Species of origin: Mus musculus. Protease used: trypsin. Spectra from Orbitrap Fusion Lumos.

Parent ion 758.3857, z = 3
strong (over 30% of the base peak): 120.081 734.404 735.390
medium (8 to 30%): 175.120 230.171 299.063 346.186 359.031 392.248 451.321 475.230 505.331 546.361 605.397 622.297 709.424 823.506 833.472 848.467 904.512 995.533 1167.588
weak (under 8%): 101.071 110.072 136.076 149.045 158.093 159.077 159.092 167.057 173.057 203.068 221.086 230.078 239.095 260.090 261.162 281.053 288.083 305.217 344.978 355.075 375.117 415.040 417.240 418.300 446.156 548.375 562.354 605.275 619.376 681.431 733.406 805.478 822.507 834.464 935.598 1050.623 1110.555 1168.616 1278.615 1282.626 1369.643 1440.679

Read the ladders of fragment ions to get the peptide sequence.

Precursor neutral mass is 2272.135 Da (m/z 758.3857, charge state 3+).

y series (read from the C-terminus; start 19.018, water plus a proton):
y1 175.120: +156.102 = R
y3 346.186: +171.066 = tentatively G + N, order unknown
y4 475.230: +129.044 = E
y5 622.297: +147.067 = F
y6 735.390: +113.093 = L/I
y7 848.467: +113.077 = L/I
y8 995.533: +147.066 = F
y9 1110.555: +115.022 = D
y10 1167.588: +57.033 = G
y11 1282.626: +115.038 = D
y12 1369.643: +87.017 = S
y13 1440.679: +71.036 = A
Interval from the last y ion to the full peptide (MH+): 832.46 = a gap (residues unknown)

Take a proton (1.007) as the start and read the b series from the N-terminus:
b1 392.248: +391.241 = S with the terminal +304.21
b2 505.331: +113.083 = L/I
b3 562.354: +57.023 = G
b4 619.376: +57.022 = G
b5 734.404: +115.028 = D
b6 833.472: +99.068 = V
b7 904.512: +71.040 = A
b 1278.615: +374.103 = a gap (residues unknown)

Sequence with mass gaps: [TMTpro]-SLGGDVASDGDFLLFE<171.066>R. Any L could be I.

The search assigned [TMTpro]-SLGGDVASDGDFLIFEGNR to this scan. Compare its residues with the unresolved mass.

GN accounts for the 171.066 gap (calc. 171.064).
Total: 2272.130 Da calculated, 2272.135 Da from the precursor.

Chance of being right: 0.99
Ions assigned: 175.120 y1 +R; 346.186 y3 +GN; 475.230 y4 +E; 622.297 y5 +F; 735.390 y6 +I; 848.467 y7 +L; 995.533 y8 +F; 1110.555 y9 +D; 1167.588 y10 +G; 1282.626 y11 +D; 1369.643 y12 +S; 1440.679 y13 +A; 392.248 b1 +[TMTpro]-S; 505.331 b2 +L; 562.354 b3 +G; 619.376 b4 +G; 734.404 b5 +D; 833.472 b6 +V; 904.512 b7 +A; 1278.615 b11; 158.093 y1-NH3; 605.275 y5-NH3; 805.478 a6; 159.077 internal AS; 173.057 internal GD; 203.068 internal SD; 230.078 internal GGD; 260.090 internal SDG; 261.162 internal FL; 288.083 internal DGD; 375.117 internal SDGD; 120.081 immonium F; 305.217 intact tag